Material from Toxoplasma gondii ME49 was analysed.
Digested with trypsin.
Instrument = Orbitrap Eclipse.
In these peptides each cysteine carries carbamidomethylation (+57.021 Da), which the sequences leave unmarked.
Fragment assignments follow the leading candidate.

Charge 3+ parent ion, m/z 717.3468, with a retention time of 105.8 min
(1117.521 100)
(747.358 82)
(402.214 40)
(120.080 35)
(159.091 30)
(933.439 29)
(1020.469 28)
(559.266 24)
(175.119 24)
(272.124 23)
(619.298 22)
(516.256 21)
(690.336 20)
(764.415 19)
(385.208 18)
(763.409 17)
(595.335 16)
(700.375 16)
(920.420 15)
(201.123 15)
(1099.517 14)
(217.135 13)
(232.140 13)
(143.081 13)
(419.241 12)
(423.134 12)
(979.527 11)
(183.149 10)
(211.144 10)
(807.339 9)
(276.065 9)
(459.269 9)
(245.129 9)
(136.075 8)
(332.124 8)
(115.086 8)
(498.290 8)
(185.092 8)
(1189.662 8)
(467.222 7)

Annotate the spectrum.
- 175.119: y(1) +R
- 232.140: y(2) +G
- 459.269: y(4) +QV
- 619.298: y(5) +C
- 690.336: y(6) +A
- 747.358: y(7) +G
- 933.439: y(8) +W
- 467.222: y(8)^2+
- 1020.469: y(9) +S
- 1117.521: y(10) +P
- 559.266: y(10)^2+
- 143.081: b(2) +AA
- 272.124: b(3) +E
- 385.208: b(4) +L
- 498.290: b(5) +I
- 920.420: b(8) +DCF
- 1099.517: y(10)-H2O
- 115.086: a(2)
- 183.149: int(LP-CO)
- 185.092: int(PS)
- 211.144: int(LP)
- 276.065: int(DC)
- 423.134: int(DCF)
- 120.080: F immonium
- 159.091: W immonium

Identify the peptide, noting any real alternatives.
AAELIDCFLPSWGACQVGR (confident, 99%)